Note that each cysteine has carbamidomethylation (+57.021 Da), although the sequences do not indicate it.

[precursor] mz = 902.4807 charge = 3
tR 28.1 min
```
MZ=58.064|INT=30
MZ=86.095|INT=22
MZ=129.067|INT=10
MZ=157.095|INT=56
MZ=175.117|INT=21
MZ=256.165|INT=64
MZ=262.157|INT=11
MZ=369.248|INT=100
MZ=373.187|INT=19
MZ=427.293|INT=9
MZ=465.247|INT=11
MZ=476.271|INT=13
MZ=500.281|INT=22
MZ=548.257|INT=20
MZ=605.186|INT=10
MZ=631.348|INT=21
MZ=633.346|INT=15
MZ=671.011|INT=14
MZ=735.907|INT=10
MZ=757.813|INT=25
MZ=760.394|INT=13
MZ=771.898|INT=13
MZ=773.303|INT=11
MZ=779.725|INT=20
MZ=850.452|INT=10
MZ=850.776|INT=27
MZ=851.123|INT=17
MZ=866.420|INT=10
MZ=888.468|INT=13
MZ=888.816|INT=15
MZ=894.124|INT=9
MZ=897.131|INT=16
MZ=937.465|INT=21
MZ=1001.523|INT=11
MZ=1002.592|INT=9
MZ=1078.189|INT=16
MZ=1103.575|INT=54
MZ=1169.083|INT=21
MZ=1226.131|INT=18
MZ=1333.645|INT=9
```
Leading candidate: no confident match

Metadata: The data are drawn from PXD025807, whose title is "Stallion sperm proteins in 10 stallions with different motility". Species of origin: Equus caballus. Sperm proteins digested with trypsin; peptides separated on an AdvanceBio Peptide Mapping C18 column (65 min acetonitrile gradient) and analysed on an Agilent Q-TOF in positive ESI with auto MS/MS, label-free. Sample conditions: material: spermatozoa; method: reversed-phase UHPLC, positive ESI, Q-TOF, auto MS/MS, label-free. Digestion enzyme: trypsin. The spectra were recorded with CID fragmentation.